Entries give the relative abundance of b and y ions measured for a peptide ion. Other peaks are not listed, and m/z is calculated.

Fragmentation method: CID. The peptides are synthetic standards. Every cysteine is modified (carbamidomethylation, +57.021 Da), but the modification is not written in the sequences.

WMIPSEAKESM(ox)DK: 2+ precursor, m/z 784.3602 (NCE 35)
1421.61|33[b12] 1381.63|6[y12]
1306.58|11[b11] 1250.59|83[y11]
1159.55|5[b10] 1137.51|999[y10]
1072.51|42[b9] 1040.46|39[y9]
953.42|20[y8] 943.47|11[b8]
824.38|59[y7] 815.38|10[b7]
744.34|79[b6] 711.31|30[b12^2+]
691.32|79[y12^2+] 625.80|300[y11^2+]
615.30|6[b5] 580.28|4[b10^2+]
569.26|337[y10^2+] 528.26|14[b4]
520.73|16[y9^2+] 496.21|46[y4]
477.22|7[y8^2+] 472.24|2[b8^2+]
431.21|95[b3] 412.69|8[y7^2+]
409.18|7[y3] 377.18|1[y6^2+]
318.13|268[b2] 262.14|6[y2]

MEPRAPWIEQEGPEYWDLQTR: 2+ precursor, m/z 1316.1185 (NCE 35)
1999.90|4[b16] 1949.90|2[y15]
1813.82|5[b15] 1763.82|7[y14]
1650.76|37[b14] 1650.74|37[y13]
1521.72|26[b13] 1521.70|26[y12]
1424.66|10[b12] 1393.64|9[y11]
1367.64|61[b11] 1264.60|103[y10]
1250.60|3[y20^2+] 1238.60|9[b10]
1207.57|17[y9] 1186.08|999[y19^2+]
1178.54|50[b19^2+] 1137.55|2[y18^2+]
1114.51|2[b18^2+] 1110.54|44[b9]
1110.52|44[y8] 1059.50|1[y17^2+]
1057.97|1[b17^2+] 1023.98|3[y16^2+]
1000.45|1[b16^2+] 981.50|59[b8]
981.48|59[y7] 975.46|1[y15^2+]
907.41|1[b15^2+] 882.42|1[y14^2+]
868.41|5[b7] 825.88|1[b14^2+]
825.87|1[y13^2+] 818.42|7[y6]
697.32|1[y11^2+] 682.33|1[b6]
632.34|7[y5] 585.28|5[b5]
517.31|118[y4] 514.24|7[b4]
404.23|1[y3]

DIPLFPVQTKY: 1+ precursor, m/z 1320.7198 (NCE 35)
1205.69|452[y10] 1139.65|59[b10]
1092.61|999[y9] 1011.55|103[b9]
995.56|21[y8] 910.50|62[b8]
882.47|283[y7] 782.44|16[b7]
735.40|731[y6] 683.38|32[b6]
638.35|9[y5] 586.32|48[b5]
539.28|50[y4] 439.26|11[b4]
411.22|12[y3]

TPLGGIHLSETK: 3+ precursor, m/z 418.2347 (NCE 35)
1054.59|1[y10] 1005.54|4[b10]
941.51|26[y9] 884.48|7[y8]
876.49|5[b9] 827.46|4[y7]
789.46|30[b8] 714.38|69[y6]
676.38|90[b7] 577.32|440[y5]
576.32|999[y11^2+] 553.80|68[b11^2+]
539.32|76[b6] 503.27|660[b10^2+]
464.24|192[y4] 442.75|108[y8^2+]
438.75|81[b9^2+] 426.23|9[b5]
377.20|15[y3] 369.21|26[b4]
312.19|177[b3] 289.16|26[y5^2+]
248.16|806[y2] 232.62|4[y4^2+]
199.11|267[b2] 147.11|29[y1]
124.58|1[y2^2+]

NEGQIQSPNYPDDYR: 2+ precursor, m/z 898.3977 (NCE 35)
1621.68|33[b14] 1552.70|25[y13]
1495.68|12[y12] 1458.61|168[b13]
1367.62|221[y11] 1343.59|53[b12]
1254.54|379[y10] 1228.56|10[b11]
1131.51|441[b10] 1126.48|841[y9]
1039.45|795[y8] 968.44|47[b9]
942.40|29[y7] 854.40|9[b8]
841.38|75[y14^2+] 828.35|119[y6]
776.85|165[y13^2+] 757.35|165[b7]
748.34|22[y12^2+] 684.31|15[y11^2+]
670.32|150[b6] 665.29|999[y5]
568.24|19[y4] 563.74|1[y9^2+]
542.26|156[b5] 520.23|3[y8^2+]
471.70|1[y7^2+] 453.21|43[y3]
429.17|96[b4] 338.18|158[y2]
301.11|15[b3]

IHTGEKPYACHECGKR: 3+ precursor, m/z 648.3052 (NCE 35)
1017.44|4[y8] 997.51|7[b9]
846.88|999[y14^2+] 820.85|11[b14^2+]
796.36|246[y13^2+] 792.34|24[b13^2+]
786.37|32[y6] 767.85|4[y12^2+]
666.36|19[b6] 639.28|111[y10^2+]
590.75|5[y9^2+] 538.26|9[b5]
520.27|74[y4] 509.22|3[y8^2+]
409.22|5[b4] 360.24|8[y3]
352.20|39[b3] 303.21|3[y2]
251.15|217[b2]

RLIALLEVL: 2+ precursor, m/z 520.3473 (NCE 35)
908.59|129[b8] 809.52|420[b7]
770.50|2[y7] 680.48|97[b6]
657.42|11[y6] 586.38|7[y5]
567.40|97[b5] 473.30|64[y4]
454.80|999[b8^2+] 454.31|15[b4]
405.27|204[b7^2+] 383.28|15[b3]
360.21|38[y3] 340.74|14[b6^2+]
284.20|1[b5^2+] 270.19|2[b2]
231.17|73[y2]